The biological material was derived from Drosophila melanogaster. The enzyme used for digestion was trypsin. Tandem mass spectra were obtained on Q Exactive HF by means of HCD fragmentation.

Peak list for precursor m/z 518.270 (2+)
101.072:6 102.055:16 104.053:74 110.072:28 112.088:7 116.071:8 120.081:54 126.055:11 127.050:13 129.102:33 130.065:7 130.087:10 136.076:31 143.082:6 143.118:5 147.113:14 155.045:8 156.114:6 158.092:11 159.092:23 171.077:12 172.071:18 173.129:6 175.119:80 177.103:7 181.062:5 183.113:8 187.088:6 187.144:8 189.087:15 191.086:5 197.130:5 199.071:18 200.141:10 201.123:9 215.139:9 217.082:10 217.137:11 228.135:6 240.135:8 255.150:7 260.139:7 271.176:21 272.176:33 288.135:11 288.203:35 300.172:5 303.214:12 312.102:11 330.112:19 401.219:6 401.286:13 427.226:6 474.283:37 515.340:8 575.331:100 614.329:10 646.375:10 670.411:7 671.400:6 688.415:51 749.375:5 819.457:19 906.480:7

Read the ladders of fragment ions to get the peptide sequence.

Precursor (2+) at m/z 518.270: neutral mass 1034.525 Da.

We read the y series from the C-terminus, starting from water plus a proton (19.018):
y1 175.119: +156.101 = R
y2 288.203: +113.084 = L/I
y3 474.283: +186.080 = W
y4 575.331: +101.048 = T
y5 688.415: +113.084 = L/I
y6 819.457: +131.042 = M
y7 906.480: +87.023 = S
Spacing between the final y ion and MH+: 129.05 = E

Spectrum assigned to ESMLTWLR (calc. 1034.522 Da). The steps do not tell L from I, so the letters chosen there are not shown by the ladders.

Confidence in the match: 0.99
Interpreted peaks: 575.331 -> y4, 175.119 -> y1, 104.053 -> immonium M, 688.415 -> y5, 474.283 -> y3, 288.203 -> y2, 272.176 -> int(WL-CO), 159.092 -> immonium W, 271.176 -> y2-NH3, 819.457 -> y6, 330.112 -> b3-H2O, 199.071 -> b2-H2O, 102.055 -> a1, 189.087 -> a2, 158.092 -> y1-NH3, 288.135 -> int(TW), 217.082 -> b2, 215.139 -> int(LT), 187.144 -> int(LT-CO), 260.139 -> int(TW-CO), 906.480 -> y7, 670.411 -> y5-H2O, 112.088 -> immonium R-NH3, 401.219 -> int(LTW), 300.172 -> int(WL), 197.130 -> int(LT-H2O)